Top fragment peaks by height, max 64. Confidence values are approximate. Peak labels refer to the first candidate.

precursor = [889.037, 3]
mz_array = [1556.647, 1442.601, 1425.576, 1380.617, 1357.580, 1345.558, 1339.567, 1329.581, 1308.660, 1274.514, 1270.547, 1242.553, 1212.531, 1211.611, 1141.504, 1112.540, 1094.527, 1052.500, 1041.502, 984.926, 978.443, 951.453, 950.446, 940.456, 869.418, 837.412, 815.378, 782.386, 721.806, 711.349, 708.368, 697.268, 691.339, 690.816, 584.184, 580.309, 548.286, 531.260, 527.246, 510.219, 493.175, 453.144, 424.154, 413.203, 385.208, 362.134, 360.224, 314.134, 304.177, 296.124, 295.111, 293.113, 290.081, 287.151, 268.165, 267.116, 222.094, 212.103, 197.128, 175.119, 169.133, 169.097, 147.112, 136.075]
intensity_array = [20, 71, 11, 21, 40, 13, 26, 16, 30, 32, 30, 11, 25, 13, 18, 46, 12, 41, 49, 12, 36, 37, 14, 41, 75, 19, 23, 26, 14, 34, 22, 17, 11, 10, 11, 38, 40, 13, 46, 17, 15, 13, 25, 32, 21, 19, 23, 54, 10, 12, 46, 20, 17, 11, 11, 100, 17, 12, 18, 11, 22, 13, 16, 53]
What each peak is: 147.112 y1; 360.224 y3; 580.309 y5; 708.368 y6; 837.412 y7; 951.453 y8; 1052.500 y9; 1274.514 y10; 1345.558 y11; 1442.601 y12; 721.806 y12++; 1556.647 y13; 984.926 y17++; 295.111 b2; 424.154 b3; 584.184 b4; 697.268 b5; 691.339 y6-NH3; 1425.576 y12-NH3; 267.116 a2; 296.124 internal PTD-H2O; 314.134 internal PTD; 413.203 internal PTDV; 453.144 internal YEC(cam); 527.246 internal PTDVN; 136.075 imm. Y
Putative IDs:
* MYEC(cam)LPTDVNPAC(cys)TNEQGYNVK, probability 90%
Chemical formula: C110H169N29O40S4
Calculated monoisotopic mass: 2664.0964 Da
Bonds covered: 15 of 21
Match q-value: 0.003
Order taken from the database: M1-Y2, P6-V9, G18-Y19, N20-V21

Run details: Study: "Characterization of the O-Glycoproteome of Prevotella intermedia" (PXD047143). The origin of the sample is Prevotella intermedia ATCC 25611 = DSM 20706. The sample: strain: ATCC 25611. Digestion was done with trypsin. Note that the instrument was Orbitrap Fusion Lumos.